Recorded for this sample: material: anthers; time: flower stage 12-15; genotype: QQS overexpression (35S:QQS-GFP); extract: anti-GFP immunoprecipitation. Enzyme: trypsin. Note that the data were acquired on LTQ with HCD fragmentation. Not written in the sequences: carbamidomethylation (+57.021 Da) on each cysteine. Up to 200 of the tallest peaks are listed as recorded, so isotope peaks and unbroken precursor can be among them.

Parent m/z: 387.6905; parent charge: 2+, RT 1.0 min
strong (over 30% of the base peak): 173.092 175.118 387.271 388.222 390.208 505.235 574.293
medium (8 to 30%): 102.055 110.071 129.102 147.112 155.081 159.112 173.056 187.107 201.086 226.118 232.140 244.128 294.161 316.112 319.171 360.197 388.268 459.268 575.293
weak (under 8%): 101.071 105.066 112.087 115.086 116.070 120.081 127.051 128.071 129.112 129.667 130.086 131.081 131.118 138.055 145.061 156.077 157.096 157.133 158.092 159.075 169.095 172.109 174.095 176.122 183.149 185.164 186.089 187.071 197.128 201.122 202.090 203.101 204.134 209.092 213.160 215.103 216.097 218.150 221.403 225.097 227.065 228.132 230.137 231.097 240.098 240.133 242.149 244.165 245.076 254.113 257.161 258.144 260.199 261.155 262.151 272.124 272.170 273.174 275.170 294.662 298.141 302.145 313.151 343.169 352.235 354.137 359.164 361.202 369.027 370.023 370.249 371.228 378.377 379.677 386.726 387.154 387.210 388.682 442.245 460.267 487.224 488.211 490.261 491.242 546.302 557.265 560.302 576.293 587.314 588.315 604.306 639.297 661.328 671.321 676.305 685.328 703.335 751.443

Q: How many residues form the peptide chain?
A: Residue count: 7.

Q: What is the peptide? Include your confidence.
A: AEDVQGR 0.99

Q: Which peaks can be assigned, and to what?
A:
  175.118 y1
  232.140 y2
  360.197 y3
  459.268 y4
  230.137 y4 2+
  574.293 y5
  703.335 y6
  201.086 b2
  316.112 b3
  158.092 y1-NH3
  343.169 y3-NH3
  442.245 y4-NH3
  557.265 y5-NH3
  685.328 y6-H2O
  173.092 a2
  101.071 immonium Q
  102.055 immonium E
  112.087 immonium R-NH3
  129.112 immonium R
  174.095 a2 M+1
  176.122 y1 M+1
  202.090 b2 M+1
  361.202 y3 M+1
  460.267 y4 M+1
  575.293 y5 M+1
  576.293 y5 M+2